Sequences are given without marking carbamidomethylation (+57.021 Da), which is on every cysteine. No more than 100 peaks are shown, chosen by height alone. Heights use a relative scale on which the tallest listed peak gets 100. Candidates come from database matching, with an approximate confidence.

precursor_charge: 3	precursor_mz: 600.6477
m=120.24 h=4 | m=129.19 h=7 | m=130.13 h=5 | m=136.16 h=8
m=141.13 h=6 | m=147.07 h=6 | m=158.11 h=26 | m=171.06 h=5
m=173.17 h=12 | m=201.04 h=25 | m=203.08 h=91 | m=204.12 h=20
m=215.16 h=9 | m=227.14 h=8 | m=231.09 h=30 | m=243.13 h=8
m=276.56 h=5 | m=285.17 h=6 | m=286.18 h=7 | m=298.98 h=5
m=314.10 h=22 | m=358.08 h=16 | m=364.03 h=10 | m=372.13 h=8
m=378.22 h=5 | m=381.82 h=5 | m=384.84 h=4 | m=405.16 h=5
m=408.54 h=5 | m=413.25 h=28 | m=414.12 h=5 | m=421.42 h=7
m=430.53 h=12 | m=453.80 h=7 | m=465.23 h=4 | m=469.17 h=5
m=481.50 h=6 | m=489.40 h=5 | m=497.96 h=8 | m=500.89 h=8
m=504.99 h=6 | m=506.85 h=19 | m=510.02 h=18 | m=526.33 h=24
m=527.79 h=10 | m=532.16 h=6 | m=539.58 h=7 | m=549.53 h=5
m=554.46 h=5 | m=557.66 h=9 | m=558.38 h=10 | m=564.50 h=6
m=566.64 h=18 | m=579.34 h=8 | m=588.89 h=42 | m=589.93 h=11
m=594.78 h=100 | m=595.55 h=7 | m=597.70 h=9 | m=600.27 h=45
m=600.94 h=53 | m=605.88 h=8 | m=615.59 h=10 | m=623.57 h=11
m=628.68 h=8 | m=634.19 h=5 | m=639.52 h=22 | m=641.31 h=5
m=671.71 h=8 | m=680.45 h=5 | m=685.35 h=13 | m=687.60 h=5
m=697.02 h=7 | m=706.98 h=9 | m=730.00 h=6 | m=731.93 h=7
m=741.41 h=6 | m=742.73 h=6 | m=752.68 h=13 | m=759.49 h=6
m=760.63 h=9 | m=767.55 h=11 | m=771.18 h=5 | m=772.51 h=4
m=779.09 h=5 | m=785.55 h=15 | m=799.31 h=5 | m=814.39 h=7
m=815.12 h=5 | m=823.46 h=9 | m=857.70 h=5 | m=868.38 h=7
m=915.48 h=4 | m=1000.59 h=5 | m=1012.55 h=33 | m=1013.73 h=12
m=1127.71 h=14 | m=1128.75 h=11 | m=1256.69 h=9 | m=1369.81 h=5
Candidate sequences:
  MVAELEDPYILIHEK - 0.99
Cleavages seen: 11 of 14 | Neutral mass: 1798.921 Da
Ion assignments: {"129.19": "y1-H2O", "136.16": "imm(Y)", "147.07": "y1", "203.08": "a2", "231.09": "b2", "413.25": "y3", "414.12": "y3 iso1", "497.96": "y8-H2O 2+", "506.85": "y8 2+", "526.33": "y4", "564.50": "y9 2+", "594.78": "precursor-H2O 3+", "628.68": "y10 2+ or b11-H2O 2+", "639.52": "y5", "685.35": "y11 2+ or b12-H2O 2+", "752.68": "y6", "785.55": "y13 2+", "915.48": "y7", "1012.55": "y8", "1013.73": "y8 iso1", "1127.71": "y9", "1128.75": "y9 iso1", "1256.69": "y10", "1369.81": "y11"}

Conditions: In terms of species, the sample is from Methylorubrum extorquens PA1. Recorded for this sample: strain: PA1; material: bacterial cells; setting: in planta (Arabidopsis thaliana phyllosphere). The protease here was trypsin. Spectra were recorded on Orbitrap Fusion using HCD fragmentation. Low-resolution MS/MS; allow 0.5 m/z on fragment masses.